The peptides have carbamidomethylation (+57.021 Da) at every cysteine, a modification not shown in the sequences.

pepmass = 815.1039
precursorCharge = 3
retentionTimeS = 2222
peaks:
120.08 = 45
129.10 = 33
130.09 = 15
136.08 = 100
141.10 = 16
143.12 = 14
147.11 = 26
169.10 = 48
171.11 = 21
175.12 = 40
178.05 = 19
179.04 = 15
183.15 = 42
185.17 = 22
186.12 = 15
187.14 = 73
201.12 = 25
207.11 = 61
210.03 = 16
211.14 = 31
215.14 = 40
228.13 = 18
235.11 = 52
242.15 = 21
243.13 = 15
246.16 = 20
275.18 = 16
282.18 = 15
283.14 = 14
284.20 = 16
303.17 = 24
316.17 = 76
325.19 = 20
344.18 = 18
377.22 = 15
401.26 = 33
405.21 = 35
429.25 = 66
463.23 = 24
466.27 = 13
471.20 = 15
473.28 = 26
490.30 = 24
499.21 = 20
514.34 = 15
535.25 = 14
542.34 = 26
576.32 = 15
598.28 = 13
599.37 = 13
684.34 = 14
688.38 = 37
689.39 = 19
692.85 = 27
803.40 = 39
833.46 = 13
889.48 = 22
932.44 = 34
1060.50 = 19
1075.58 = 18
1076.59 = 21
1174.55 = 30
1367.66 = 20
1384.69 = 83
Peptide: AYLGLPAFLLPLNQEDNTNLAR
ID confidence: confident
Modified residues: none; Share of listed intensity explained: 52%; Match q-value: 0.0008; Source protein: Protein arginine N-methyltransferase 5 (PRMT5, O14744); Residues: 115-136; Taxon: Homo sapiens; Cleavage: one end was not made by the enzyme
Ion assignments: Y immonium = 136.08, y12 = 1384.69, internal-PAF = 316.17, internal-LPAF = 429.25, a2 = 207.11, b2 = 235.11, F immonium = 120.08, y1 = 175.12, y7 = 803.40, y6 = 688.38, b4 = 405.21, y8 = 932.44, y10 = 1174.55, y12²⁺ = 692.85, internal-PAFLL = 542.34, y4 = 473.28, y12-NH3 = 1367.66, internal-PLN = 325.19, y2 = 246.16, y9 = 1060.50, internal-LGL = 284.20, a4 = 377.22, internal-LPA = 282.18, y12-NH3²⁺ = 684.34, b8 = 833.46

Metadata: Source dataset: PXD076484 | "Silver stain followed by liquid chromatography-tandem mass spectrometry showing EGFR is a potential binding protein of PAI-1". The analysed material came from Homo sapiens. The sample: strain: Panc-1; material: pancreatic ductal adenocarcinoma cells; treatment: pull-down with bait Flag-PAI-1; extract: anti-Flag immunoprecipitate. Digested with trypsin. Peptides were fragmented with HCD and the spectra were recorded on Q Exactive Plus.